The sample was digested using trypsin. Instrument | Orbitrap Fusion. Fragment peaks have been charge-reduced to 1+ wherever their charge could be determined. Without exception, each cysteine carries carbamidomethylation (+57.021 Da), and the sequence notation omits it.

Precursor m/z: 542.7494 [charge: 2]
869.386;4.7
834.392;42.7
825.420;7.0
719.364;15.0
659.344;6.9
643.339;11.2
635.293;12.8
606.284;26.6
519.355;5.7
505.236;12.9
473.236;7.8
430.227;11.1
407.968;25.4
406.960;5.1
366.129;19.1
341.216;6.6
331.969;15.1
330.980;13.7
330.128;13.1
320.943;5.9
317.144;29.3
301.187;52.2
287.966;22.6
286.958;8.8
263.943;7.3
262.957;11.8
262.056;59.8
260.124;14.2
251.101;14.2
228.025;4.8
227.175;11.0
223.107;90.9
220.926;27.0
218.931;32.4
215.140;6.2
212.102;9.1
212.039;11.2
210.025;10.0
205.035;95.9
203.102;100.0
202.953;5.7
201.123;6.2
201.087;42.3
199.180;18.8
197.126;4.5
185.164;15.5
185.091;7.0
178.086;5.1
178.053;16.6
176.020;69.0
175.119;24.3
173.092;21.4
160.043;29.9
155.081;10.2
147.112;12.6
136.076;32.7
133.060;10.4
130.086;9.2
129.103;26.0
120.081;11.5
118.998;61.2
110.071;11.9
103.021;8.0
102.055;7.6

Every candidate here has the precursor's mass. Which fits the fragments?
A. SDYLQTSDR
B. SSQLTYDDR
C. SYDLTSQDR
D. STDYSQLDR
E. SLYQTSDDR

Choice C (SYDLTSQDR). b and y ions with a match: 4 for A, 1 for B, 7 for C, 1 for D and 2 for E.

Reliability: 0.99
Identified fragments:
immonium Y	136.076
y1+	175.119
a2+	223.107
b2+	251.101
internal TSQ	317.144
b3+	366.129
internal LTSQ	430.227
y4+	505.236
y5+	606.284
y6+	719.364
y7+	834.392